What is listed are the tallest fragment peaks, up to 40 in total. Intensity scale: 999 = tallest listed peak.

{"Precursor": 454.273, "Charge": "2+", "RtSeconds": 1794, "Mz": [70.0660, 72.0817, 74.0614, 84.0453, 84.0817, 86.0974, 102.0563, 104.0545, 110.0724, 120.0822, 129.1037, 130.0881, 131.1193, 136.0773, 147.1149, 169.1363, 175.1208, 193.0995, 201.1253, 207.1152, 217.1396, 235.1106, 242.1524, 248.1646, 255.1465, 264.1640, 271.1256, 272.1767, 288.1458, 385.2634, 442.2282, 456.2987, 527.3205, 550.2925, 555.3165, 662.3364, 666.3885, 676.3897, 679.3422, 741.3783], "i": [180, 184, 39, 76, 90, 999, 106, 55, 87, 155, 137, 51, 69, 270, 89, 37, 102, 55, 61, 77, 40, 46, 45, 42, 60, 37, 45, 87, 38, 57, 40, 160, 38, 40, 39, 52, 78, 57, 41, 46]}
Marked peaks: -
Putative peptide: not identified

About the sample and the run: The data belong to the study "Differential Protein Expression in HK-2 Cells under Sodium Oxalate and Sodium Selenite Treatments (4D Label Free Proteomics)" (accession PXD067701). Taxonomy: Homo sapiens. Experimental condition: strain: HK-2; material: cells. Enzymatic digestion was performed using trypsin. Spectra from Q Exactive, fragmentation method HCD.